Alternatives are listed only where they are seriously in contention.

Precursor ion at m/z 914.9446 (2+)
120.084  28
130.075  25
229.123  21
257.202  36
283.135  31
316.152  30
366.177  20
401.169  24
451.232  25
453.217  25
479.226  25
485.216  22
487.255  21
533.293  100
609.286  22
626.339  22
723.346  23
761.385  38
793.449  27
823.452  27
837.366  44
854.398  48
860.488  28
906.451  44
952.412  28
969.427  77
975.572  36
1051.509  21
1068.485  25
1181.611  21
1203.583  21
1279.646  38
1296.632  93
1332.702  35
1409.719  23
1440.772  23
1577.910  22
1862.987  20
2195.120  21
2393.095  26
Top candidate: NPERELDDVIDNIMR
Certainty: 90%
PTMs: none
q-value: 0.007
Stretches of unproven order: N1-E5, L6-D7, I10-D11, N12-R15
Marked peaks: 485.22 -> b8^2 | 533.29 -> y4 | 761.39 -> y6 | 837.37 -> b7-NH3 | 854.40 -> b7 | 906.45 -> p-NH3^2 | 952.41 -> b8-NH3 | 969.43 -> b8 | 1068.49 -> b9 | 1203.58 -> y10 | 1296.63 -> b11

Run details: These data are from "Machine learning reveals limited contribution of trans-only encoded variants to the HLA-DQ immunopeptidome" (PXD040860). Material from Homo sapiens was analysed. Recorded for this sample: run type: fraction series; strain: IHW09063; material: HLA-homozygous B lymphoblastoid cells; medium: RPMI with 15% fetal bovine serum and sodium pyruvate; extract: HLA-DQ-bound peptides (SPVL3 antibody affinity eluate); fraction: RP-HPLC fraction 26. The peptides were analyzed without enzymatic digestion. The data come from TripleTOF 5600.